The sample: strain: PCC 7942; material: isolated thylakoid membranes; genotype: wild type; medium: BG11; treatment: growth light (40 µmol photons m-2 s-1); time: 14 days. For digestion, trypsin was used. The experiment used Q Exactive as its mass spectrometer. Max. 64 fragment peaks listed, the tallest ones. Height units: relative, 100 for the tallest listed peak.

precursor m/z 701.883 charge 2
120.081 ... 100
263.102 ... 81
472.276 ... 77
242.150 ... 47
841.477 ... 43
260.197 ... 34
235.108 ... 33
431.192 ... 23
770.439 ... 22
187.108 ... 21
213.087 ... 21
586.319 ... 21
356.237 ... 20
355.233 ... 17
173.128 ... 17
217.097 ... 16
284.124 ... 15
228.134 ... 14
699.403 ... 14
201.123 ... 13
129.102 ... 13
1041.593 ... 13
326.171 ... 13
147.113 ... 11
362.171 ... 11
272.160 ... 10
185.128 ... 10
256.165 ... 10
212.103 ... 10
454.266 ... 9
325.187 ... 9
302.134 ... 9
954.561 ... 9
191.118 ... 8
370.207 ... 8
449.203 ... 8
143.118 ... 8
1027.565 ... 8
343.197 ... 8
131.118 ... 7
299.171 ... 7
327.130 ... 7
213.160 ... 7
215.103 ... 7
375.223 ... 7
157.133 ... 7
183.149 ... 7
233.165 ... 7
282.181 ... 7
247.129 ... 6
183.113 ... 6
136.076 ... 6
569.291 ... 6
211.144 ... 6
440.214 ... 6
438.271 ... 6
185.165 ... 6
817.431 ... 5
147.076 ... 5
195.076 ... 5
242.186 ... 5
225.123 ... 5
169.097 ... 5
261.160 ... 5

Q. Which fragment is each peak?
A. 120.081 -> F immonium, 129.102 -> y1-H2O, 147.113 -> y1, 157.133 -> IA-CO internal, 169.097 -> VS-H2O internal, 173.128 -> SI-CO internal, 183.113 -> SI-H2O internal, 185.128 -> IA internal, 187.108 -> VS internal, 201.123 -> SI internal, 212.103 -> NP internal, 213.087 -> PD internal, 215.103 -> DV internal, 228.134 -> LN internal, 235.108 -> a2, 242.186 -> y2-H2O, 256.165 -> IAA internal, 260.197 -> y2, 263.102 -> b2, 272.160 -> SIA internal, 284.124 -> DVS-H2O internal, 299.171 -> ALN internal, 302.134 -> DVS internal, 325.187 -> LNP internal, 326.171 -> PDL internal, 327.130 -> NPD internal, 343.197 -> SIAA internal, 362.171 -> b3, 370.207 -> AALN internal, 375.223 -> y3, 431.192 -> b4-H2O, 440.214 -> LNPD internal, 449.203 -> b4, 454.266 -> y4-H2O, 472.276 -> y4, 569.291 -> y5-NH3, 586.319 -> y5, 699.403 -> y6, 770.439 -> y7, 841.477 -> y8, 954.561 -> y9, 1041.593 -> y10

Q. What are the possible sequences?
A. FDVSIAALNPDLK
Conf.: 99%
Close rivals: -